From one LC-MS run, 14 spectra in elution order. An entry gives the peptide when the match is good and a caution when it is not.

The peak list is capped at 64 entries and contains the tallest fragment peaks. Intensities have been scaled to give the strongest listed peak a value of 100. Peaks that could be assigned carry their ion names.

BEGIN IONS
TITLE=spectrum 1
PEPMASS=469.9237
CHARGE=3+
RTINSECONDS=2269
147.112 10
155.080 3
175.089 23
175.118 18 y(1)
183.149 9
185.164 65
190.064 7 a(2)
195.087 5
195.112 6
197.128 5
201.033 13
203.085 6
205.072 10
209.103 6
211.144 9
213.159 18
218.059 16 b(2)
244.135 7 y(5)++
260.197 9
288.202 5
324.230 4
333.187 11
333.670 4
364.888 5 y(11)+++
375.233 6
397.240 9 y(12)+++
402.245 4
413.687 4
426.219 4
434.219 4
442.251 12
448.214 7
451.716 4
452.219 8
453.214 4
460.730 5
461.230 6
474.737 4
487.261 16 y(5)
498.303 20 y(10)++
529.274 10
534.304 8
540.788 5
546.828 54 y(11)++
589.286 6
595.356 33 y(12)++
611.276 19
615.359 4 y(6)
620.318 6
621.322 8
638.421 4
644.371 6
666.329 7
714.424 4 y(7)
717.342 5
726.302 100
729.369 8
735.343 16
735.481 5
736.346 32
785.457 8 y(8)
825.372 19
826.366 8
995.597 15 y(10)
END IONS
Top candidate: GC[Carbamidomethyl]PPPIAVKPASGR selected as M+1 (confidence 99%)
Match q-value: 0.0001
Residues whose order the peaks leave open: G1-C2, P5-I6, P10-G13

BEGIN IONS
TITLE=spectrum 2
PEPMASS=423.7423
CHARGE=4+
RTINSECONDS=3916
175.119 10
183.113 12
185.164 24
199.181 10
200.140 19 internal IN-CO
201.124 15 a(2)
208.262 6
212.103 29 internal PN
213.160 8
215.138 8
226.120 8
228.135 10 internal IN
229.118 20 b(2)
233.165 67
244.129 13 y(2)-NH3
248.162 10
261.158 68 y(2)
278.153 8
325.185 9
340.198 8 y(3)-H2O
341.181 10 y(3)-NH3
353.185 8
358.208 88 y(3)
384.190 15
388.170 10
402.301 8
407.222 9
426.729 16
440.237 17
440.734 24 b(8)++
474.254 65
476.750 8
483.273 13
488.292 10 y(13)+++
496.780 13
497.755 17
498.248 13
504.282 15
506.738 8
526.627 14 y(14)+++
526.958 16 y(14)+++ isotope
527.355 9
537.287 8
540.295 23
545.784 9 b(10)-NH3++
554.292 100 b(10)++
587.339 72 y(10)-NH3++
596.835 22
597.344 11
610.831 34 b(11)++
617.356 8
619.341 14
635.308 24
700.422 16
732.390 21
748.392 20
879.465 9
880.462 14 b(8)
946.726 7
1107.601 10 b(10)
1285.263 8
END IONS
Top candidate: LDSGKELHINIIPNK selected as M+1 (confidence 50%); else LDSGKELHINLIPNK selected as M+1 (confidence 50%)
The I/L forms fit the peaks equally well.

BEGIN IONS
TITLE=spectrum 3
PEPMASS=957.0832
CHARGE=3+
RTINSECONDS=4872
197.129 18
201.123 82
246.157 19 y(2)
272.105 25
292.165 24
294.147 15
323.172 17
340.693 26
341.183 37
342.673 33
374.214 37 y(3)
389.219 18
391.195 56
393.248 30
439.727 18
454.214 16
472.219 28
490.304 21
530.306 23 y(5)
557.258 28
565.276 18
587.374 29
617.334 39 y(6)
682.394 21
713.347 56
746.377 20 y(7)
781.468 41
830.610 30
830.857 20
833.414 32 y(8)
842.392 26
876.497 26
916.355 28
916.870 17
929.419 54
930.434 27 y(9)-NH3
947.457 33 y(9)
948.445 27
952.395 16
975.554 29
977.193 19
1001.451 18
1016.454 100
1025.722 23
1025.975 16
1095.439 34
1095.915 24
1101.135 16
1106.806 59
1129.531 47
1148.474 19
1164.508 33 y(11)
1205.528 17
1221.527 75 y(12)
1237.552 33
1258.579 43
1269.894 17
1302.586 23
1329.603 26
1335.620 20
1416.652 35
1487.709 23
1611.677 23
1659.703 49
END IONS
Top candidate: AIDGC[Carbamidomethyl]SIDNSDLSGELGGC[Carbamidomethyl]NSESGVQAR selected as M+1 (confidence 90%)
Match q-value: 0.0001
Residues whose order the peaks leave open: A1-L16, G18-C19, G24-V25, A27-R28

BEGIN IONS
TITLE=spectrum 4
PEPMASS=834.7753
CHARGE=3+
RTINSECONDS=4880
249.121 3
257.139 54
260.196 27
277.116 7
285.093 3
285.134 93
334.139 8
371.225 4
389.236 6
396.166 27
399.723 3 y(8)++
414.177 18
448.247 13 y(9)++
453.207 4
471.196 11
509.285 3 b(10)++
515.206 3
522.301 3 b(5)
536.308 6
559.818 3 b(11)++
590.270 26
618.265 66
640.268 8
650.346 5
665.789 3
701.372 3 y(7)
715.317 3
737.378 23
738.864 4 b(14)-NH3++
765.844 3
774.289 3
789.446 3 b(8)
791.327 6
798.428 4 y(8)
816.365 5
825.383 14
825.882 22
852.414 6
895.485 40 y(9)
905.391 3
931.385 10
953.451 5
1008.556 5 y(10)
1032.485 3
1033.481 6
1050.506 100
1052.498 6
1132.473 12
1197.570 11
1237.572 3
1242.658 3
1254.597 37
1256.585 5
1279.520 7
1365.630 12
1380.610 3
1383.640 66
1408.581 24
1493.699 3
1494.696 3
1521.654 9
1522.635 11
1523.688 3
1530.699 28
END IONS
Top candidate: LIHSAPGLLDTC[Carbamidomethyl]SQLPPPSAVAEK selected as M+1 (confidence 80%)

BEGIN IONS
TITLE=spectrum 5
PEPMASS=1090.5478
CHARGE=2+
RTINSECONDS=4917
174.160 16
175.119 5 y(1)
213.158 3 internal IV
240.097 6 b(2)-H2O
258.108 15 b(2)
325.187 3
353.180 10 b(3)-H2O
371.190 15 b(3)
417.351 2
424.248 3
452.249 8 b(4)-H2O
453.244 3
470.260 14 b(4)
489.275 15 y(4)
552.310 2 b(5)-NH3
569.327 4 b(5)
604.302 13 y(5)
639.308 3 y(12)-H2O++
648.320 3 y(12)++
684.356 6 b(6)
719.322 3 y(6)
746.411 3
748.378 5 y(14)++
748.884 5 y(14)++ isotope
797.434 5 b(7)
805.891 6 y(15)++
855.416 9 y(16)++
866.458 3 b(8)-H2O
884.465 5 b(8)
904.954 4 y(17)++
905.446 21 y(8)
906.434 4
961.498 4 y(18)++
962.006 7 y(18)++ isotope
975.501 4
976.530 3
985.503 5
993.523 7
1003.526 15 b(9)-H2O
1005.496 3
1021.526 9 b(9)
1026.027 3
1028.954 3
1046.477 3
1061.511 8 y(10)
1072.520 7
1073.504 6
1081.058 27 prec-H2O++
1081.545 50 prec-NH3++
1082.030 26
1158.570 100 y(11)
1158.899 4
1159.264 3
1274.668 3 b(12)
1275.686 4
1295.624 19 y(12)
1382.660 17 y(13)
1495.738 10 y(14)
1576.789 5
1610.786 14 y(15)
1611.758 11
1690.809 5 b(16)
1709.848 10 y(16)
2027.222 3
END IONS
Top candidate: EQIVVDLSHPGVSVDDQVSR selected as M+1 (confidence 99%)
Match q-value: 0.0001
Residues whose order the peaks leave open: E1-Q2, G11-V12, S13-V14, Q17-S19

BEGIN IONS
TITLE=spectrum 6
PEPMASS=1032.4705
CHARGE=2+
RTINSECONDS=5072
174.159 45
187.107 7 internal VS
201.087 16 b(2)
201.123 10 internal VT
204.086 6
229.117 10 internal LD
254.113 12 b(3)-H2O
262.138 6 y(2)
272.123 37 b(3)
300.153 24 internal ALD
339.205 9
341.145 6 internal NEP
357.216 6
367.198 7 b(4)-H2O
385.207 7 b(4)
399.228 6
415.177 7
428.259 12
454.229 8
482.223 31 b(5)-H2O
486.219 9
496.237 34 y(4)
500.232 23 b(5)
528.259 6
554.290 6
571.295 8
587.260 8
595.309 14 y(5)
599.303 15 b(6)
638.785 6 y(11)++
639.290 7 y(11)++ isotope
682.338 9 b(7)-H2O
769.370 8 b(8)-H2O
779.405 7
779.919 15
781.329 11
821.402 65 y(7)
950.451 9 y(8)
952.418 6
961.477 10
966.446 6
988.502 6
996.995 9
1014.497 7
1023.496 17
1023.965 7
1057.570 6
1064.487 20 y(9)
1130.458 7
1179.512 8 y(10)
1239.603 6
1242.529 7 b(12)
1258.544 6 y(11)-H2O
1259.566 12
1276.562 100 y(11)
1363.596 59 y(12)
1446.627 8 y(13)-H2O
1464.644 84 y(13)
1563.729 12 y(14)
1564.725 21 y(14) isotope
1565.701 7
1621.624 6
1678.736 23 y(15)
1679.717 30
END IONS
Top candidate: EAALDVTSPDNEPEVSFDK selected as M+1 (confidence 99%)
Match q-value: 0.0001
Residues whose order the peaks leave open: E1-A2, P13-E14, S16-F17, D18-K19

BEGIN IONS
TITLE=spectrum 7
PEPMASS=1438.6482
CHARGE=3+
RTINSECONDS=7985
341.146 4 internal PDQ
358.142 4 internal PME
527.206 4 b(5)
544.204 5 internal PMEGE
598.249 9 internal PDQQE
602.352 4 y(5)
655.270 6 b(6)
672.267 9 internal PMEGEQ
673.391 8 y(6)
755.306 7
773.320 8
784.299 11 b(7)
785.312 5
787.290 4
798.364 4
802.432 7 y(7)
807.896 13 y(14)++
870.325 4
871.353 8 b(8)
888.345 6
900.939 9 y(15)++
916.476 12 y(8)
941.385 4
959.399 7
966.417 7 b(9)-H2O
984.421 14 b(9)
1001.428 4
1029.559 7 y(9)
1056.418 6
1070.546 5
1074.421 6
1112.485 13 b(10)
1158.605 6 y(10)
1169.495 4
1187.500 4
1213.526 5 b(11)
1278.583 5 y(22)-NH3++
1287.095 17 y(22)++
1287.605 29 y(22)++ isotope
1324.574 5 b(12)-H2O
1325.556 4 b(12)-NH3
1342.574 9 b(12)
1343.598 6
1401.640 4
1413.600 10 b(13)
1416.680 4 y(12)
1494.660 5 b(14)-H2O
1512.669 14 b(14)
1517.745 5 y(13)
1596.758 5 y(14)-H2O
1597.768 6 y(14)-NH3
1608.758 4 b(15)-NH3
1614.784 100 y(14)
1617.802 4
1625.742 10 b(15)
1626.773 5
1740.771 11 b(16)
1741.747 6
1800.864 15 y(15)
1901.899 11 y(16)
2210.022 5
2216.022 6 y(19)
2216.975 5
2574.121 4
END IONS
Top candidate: ADPDQQESLQTEAVLDPMEGEQTWPTEEELNEANDLLK selected as M+1 (confidence 98%)
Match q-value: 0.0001
Residues whose order the peaks leave open: A1-Q5, P17-E19, G20-Q22, N34-K38

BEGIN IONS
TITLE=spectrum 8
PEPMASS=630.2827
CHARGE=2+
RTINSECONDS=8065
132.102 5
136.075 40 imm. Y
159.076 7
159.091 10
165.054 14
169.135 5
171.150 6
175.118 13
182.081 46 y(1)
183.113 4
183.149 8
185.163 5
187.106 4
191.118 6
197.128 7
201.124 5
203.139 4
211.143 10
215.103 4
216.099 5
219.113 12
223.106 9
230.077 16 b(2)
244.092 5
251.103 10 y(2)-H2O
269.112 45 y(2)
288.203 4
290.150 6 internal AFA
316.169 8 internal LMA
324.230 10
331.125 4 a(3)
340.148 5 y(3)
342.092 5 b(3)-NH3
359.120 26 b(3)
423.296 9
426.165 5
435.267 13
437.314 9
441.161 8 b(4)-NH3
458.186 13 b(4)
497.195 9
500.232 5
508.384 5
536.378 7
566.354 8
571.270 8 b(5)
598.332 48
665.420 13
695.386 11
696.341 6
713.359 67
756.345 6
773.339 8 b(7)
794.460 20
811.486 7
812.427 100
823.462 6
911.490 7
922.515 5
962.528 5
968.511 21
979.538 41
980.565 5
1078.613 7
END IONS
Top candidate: DNEVLMAFASY (confidence 99%)
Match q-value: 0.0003
Cleavage: one end was not made by the enzyme
Residues whose order the peaks leave open: D1-N2, M6-A7

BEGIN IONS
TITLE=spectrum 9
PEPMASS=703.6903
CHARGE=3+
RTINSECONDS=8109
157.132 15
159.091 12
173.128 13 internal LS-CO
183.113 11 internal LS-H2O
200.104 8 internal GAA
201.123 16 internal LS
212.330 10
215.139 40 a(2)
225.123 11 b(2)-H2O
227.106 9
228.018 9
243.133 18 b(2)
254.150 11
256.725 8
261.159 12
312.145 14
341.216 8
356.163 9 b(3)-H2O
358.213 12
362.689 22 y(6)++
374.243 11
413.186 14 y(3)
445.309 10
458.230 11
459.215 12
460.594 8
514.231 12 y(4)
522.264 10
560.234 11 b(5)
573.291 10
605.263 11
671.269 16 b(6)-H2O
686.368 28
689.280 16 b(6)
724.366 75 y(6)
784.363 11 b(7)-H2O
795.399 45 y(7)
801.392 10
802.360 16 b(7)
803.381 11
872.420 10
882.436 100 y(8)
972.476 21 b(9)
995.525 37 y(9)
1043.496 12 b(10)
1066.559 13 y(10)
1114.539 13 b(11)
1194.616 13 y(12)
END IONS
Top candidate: ELMGEEILGAALSAPLTCYK (confidence 99%)
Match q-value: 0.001
Residues whose order the peaks leave open: E1-L2, M3-E5, P15-L16, C18-K20

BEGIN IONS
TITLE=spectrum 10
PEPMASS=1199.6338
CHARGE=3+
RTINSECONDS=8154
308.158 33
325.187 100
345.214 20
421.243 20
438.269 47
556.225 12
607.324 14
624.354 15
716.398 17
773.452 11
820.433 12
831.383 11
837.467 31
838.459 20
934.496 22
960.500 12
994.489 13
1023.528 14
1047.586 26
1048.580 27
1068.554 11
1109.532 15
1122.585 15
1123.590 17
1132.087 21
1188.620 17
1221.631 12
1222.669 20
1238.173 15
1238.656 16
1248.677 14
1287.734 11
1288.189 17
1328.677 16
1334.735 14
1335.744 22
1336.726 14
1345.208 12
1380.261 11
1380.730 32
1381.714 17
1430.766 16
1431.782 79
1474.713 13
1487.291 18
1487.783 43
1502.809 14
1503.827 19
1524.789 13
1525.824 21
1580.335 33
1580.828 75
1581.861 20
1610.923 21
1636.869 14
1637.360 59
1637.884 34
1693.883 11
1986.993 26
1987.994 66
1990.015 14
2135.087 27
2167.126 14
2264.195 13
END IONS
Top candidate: no reliable match

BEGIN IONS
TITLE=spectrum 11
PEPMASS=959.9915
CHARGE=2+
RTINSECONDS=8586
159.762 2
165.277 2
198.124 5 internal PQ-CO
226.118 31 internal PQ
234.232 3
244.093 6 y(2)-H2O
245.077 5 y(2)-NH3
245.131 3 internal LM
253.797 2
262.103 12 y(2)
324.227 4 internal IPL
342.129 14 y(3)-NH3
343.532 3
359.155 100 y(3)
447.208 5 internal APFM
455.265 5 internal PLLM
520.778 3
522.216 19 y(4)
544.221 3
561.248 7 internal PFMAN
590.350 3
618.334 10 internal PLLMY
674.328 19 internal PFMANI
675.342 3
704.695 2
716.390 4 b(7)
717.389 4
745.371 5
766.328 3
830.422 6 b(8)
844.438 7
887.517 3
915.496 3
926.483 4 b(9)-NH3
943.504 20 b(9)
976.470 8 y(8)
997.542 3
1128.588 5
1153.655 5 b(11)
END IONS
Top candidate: VVAPFMANIPLLMYPQD (confidence 90%)
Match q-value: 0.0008
Cleavage: one end was not made by the enzyme
Residues whose order the peaks leave open: V1-A7, P10-L11, L12-M13, Q16-D17

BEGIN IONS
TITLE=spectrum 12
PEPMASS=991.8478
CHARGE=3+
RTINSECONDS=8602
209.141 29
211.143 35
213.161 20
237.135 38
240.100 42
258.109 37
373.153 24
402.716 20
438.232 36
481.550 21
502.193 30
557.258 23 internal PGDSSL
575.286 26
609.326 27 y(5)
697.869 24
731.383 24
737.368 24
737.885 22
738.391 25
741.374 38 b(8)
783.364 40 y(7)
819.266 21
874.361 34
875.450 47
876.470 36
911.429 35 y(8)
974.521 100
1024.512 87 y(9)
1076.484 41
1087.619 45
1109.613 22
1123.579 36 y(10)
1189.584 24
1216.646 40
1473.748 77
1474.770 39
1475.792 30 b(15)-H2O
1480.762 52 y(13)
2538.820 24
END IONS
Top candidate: ALPGDSSLPTDVQLVTQQVIQCAYDIAK (confidence 90%)
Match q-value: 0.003
Residues whose order the peaks leave open: A1-L8, P9-V15, T16-Q18, C22-A23, Y24-K28

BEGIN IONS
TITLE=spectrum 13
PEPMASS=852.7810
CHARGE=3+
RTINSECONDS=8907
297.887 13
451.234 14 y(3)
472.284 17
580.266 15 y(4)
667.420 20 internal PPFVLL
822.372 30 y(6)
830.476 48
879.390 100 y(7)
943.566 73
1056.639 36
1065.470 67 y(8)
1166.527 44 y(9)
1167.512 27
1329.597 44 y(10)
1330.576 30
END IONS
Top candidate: VAPPFVLLYLIYTWGNQEFER selected as M+1 (confidence 90%)
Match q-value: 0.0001
Residues whose order the peaks leave open: V1-I11, N16-Q17, F19-R21

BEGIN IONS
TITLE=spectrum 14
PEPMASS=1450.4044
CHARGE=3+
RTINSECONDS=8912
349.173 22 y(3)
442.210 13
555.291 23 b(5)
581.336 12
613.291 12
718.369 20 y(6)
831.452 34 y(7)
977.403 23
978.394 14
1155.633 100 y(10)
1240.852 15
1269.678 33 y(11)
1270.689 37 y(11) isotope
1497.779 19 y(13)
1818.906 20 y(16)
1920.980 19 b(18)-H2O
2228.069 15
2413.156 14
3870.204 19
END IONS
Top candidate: INNNVLTIDQANDLVTTVFNEVTSSFDLNPQVLQQLDSK selected as M+2 (confidence 55%)

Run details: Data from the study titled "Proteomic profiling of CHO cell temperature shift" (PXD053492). Sample from Cricetulus griseus. Peptides were generated by digestion with trypsin. Mass spectrometer: Orbitrap Eclipse. Fragmentation method: HCD.